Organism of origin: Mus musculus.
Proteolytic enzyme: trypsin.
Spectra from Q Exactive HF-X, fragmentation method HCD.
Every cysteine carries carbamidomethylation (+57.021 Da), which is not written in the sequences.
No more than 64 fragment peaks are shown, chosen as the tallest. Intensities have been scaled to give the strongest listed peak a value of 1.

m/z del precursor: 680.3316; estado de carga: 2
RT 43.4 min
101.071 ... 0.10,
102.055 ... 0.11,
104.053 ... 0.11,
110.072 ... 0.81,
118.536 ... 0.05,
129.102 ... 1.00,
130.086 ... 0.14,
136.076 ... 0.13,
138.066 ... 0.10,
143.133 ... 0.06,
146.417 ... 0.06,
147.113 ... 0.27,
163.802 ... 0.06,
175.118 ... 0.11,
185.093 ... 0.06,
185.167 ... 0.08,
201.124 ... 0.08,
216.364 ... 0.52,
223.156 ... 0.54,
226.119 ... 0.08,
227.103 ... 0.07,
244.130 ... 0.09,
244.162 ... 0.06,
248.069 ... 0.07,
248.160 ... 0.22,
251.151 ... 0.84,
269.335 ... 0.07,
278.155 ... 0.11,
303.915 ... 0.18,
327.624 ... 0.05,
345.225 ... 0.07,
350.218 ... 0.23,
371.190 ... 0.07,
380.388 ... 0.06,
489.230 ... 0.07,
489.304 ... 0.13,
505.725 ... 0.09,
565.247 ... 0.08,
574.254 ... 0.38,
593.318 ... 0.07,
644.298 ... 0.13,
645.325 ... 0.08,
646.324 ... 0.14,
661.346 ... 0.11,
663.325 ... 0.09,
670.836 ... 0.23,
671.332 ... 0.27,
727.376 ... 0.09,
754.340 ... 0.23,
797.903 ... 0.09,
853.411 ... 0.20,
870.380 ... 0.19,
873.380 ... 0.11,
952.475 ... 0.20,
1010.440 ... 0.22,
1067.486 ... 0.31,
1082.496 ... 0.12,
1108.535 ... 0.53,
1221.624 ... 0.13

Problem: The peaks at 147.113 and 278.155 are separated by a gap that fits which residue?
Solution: Difference 131.042, in line with methionine (M) (residue mass 131.040).

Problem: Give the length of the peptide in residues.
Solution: Residue count: 11.

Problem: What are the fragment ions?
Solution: y1 (147.113), y2 (278.155), y7 (873.380), y8 (1010.440), y8^2 (505.725), y9^2 (574.254), b3 (350.218), b9 (1082.496), y1-18 (129.102), y1-17 (130.086), y9-18^2 (565.247), a2 (185.167), parent-18^2 (671.332), imm. E (102.055), imm. M (104.053), imm. H (110.072)

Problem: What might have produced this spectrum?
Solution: IVHHTSFEMMK 98%
Probably co-isolated: HLSCTVGDLQTK/2 at m/z 679.84, with y2 (248.160), b2 (251.151), y4 (489.304), y6 (661.346), b8 (870.380), y10 (1108.535)